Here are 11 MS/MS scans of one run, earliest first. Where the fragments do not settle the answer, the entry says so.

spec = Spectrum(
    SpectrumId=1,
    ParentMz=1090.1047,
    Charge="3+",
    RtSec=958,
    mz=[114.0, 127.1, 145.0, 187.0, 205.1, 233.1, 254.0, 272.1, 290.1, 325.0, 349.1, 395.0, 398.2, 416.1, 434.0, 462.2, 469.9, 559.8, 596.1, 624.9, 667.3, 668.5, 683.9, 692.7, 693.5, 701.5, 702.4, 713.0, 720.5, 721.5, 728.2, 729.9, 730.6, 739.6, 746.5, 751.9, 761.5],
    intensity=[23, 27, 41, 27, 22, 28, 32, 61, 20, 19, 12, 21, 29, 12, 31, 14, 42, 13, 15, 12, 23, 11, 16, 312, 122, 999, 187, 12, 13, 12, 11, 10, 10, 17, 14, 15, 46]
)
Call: no confident match
Precursor neutral mass: 3267.292 Da

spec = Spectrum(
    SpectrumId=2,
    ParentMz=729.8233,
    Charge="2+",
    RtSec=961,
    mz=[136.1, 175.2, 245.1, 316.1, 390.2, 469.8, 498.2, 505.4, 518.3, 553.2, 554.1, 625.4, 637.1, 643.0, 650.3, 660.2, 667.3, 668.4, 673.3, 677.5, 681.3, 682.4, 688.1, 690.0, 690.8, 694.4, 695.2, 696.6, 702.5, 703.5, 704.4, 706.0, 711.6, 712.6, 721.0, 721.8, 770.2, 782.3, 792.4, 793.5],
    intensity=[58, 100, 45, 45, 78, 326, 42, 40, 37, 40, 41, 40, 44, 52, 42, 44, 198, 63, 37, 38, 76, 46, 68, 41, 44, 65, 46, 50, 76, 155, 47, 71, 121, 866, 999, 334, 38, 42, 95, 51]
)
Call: no reliable match
Precursor neutral mass: 1457.632 Da

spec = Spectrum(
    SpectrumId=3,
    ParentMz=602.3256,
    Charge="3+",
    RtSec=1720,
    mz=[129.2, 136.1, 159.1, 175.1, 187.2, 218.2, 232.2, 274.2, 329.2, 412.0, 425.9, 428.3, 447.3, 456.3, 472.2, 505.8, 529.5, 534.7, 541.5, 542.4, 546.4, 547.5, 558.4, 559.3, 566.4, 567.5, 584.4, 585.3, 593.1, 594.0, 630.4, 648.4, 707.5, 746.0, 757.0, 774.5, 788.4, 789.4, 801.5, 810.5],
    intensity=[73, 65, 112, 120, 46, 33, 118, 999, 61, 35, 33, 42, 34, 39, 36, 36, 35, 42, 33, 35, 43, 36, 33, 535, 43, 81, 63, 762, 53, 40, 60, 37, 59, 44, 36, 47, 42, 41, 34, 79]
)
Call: no confident match
Precursor neutral mass: 1803.955 Da

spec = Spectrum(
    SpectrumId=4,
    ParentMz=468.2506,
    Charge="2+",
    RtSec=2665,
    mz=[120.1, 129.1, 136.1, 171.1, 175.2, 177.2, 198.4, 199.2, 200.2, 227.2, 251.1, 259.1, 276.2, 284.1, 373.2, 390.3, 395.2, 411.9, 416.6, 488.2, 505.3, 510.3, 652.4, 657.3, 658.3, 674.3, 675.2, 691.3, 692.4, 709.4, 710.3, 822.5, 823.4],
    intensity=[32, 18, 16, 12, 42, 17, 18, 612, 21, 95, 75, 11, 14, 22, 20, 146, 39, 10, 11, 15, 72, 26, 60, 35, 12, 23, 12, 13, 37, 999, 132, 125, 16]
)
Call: LLGFTDNR
Confidence: moderate, 75%
Lower-ranked matches: LLGFDTNR (very low, 10%)
The peaks leave doubt about the order of one residue pair.
Precursor neutral mass: 934.487 Da
Assigned peaks (top candidate):
mz,ion
120.1,imm. F
175.2,y1
199.2,a2
227.2,b2
284.1,b3
505.3,y4
652.4,y5
692.4,y6-NH3
709.4,y6
710.3,y6 13C
822.5,y7
823.4,y7 13C

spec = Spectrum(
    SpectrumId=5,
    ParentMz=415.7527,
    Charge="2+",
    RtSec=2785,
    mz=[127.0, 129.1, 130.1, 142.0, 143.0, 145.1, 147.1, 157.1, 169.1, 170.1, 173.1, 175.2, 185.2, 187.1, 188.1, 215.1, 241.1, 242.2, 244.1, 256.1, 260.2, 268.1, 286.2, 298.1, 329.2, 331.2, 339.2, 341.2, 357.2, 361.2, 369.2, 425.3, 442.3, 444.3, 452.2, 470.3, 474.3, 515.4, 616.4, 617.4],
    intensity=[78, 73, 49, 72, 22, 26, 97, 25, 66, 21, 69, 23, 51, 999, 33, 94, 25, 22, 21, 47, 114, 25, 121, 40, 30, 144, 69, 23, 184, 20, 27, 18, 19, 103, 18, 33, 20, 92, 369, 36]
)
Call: DVTAIALK
Confidence: very high, 98%
Lower-ranked matches: none
Modifications: none
Elemental formula: C37H67N9O12
Source protein: Elongation factor Ts (tsf, A0ABU5LW71)
Precursor neutral mass: 829.491 Da
Assigned peaks:
mz,ion
129.1,y1-H2O
147.1,y1
187.1,a2
215.1,b2
260.2,y2
298.1,b3-H2O
331.2,y3
369.2,b4-H2O
444.3,y4
515.4,y5
616.4,y6
617.4,y6 13C

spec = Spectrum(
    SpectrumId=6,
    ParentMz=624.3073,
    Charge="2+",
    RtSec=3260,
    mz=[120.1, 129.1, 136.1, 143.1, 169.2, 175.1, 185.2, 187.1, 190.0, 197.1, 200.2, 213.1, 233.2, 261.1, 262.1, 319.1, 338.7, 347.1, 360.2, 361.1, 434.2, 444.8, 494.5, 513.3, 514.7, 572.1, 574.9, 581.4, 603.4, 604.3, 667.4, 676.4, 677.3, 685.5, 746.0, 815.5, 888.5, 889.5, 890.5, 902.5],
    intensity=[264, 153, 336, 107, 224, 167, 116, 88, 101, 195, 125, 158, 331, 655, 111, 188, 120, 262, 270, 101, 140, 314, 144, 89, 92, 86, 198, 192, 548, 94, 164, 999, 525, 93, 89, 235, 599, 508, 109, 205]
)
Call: YPVPDPEFQR
Confidence: moderate, 70%
Lower-ranked matches: other (very low, 30%)
Precursor neutral mass: 1246.600 Da
Assigned peaks:
mz,ion
120.1,imm. F
175.1,y1
233.2,a2
261.1,b2
338.7,y5²⁺
360.2,b3
444.8,y7²⁺
494.5,y8²⁺
572.1,b5
676.4,y5
677.3,y5 13C
888.5,y7

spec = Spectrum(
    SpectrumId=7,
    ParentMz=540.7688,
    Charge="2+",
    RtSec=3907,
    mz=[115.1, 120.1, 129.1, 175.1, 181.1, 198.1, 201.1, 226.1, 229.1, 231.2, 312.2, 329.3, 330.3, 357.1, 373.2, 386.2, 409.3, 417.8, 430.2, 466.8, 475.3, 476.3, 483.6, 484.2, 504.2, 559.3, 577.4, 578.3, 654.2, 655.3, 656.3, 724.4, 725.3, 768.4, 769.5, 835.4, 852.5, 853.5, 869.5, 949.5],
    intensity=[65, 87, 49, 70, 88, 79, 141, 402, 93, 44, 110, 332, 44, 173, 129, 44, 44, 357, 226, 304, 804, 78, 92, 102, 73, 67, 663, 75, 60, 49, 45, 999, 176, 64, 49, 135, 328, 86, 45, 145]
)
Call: MPQFFTPGR
Confidence: very high, 99%
Lower-ranked matches: none
Modifications: none
Elemental formula: C50H73N13O12S
Source protein: SGNH/GDSL hydrolase family protein (N4G62_10370, A0ABU5LRV0)
Precursor neutral mass: 1079.523 Da
Assigned peaks:
mz,ion
120.1,imm. F
175.1,y1
201.1,a2
229.1,b2
312.2,y3-NH3
329.3,y3 or a3
357.1,b3
417.8,y7-H2O²⁺
430.2,y4
475.3,y8²⁺
504.2,b4
559.3,y5-H2O
577.4,y5
578.3,y5 13C
724.4,y6
725.3,y6 13C
835.4,y7-NH3
852.5,y7
853.5,y7 13C
949.5,y8

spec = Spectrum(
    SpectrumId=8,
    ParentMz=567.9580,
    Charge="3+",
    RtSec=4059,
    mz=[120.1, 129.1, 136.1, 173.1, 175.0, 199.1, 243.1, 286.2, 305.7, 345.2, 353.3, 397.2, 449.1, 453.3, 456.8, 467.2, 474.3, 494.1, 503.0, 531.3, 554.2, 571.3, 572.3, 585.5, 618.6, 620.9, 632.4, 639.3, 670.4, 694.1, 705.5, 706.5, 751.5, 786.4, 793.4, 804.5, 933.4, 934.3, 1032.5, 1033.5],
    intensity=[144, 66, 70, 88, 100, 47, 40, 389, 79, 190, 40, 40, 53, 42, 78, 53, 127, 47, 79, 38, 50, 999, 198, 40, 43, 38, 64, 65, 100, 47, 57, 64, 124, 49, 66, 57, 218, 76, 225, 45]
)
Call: no reliable match
Precursor neutral mass: 1700.852 Da

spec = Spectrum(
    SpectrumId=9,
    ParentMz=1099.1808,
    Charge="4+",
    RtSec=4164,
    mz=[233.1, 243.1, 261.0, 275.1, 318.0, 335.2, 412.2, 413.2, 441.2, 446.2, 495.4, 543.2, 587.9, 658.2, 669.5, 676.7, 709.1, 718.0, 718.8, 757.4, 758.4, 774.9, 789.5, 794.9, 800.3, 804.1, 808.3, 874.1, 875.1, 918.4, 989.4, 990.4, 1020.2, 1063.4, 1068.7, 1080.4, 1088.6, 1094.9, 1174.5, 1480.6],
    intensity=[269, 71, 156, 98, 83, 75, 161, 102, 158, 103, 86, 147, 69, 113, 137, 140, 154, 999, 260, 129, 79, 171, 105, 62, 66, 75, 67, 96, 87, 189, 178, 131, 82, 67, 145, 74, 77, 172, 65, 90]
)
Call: not identified
Precursor neutral mass: 4392.694 Da

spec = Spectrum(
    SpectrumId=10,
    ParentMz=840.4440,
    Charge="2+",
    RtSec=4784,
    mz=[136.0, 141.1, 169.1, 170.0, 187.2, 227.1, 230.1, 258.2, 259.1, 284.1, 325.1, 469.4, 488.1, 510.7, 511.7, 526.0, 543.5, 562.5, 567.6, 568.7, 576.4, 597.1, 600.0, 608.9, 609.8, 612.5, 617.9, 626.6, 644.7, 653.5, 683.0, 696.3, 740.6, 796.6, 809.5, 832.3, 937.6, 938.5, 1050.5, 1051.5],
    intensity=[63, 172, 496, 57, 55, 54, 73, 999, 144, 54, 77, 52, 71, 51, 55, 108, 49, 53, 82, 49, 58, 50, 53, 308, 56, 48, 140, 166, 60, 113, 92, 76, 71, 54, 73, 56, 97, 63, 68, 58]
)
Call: MGGELHALQLTTAVPAA
Confidence: high, 90%
Lower-ranked matches: none
Modifications: none
Elemental formula: C73H122N20O23S
Precursor neutral mass: 1678.873 Da
Assigned peaks:
mz,ion
258.2,y3
488.1,b5
526.0,b10²⁺
617.9,b12-H2O²⁺
653.5,y13²⁺
696.3,b7
809.5,b8
937.6,b9
938.5,b9 13C
1050.5,b10
1051.5,b10 13C

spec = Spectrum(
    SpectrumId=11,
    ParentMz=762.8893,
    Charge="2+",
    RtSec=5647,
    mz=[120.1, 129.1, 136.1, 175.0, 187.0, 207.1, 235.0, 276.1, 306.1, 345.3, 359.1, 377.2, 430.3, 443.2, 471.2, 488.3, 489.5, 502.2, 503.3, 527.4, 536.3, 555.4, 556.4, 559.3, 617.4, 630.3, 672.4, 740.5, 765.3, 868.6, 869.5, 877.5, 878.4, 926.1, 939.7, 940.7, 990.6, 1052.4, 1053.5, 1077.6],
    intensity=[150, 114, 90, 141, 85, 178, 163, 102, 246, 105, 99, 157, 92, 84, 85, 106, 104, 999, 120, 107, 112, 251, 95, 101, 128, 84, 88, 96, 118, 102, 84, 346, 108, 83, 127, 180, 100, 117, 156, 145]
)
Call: SFAAASLLFDPETR
Confidence: very high, 99%
Lower-ranked matches: none
Modifications: none
Elemental formula: C69H105N17O22
Precursor neutral mass: 1523.764 Da
Assigned peaks:
mz,ion
120.1,imm. F
175.0,y1
207.1,a2
235.0,b2
276.1,y2
306.1,b3
359.1,b4-H2O
377.2,b4
430.3,b5-H2O or y7-H2O²⁺
502.2,y4
503.3,y4 13C
617.4,y5
630.3,b7-H2O
877.5,y7
878.4,y7 13C
990.6,y8
1077.6,y9

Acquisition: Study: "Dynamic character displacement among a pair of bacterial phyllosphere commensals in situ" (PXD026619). The study covers Rhizobium sp. Leaf68 and Sphingomonas sp. Leaf257. Two leaf commensal bacteria, Sphingomonas Leaf257 and Rhizobium Leaf68, were recovered from Arabidopsis phyllosphere after mono- or co-colonization and their proteomes compared. Growth on agar served as a reference to in planta conditions. The aim was to test whether co-occurrence shifts proteome allocation. Proteins were subjected to digestion with trypsin. Mass spectrometer: Orbitrap Fusion. Fragmentation method: HCD. Fragment masses are of low resolution, good to about 0.5 m/z.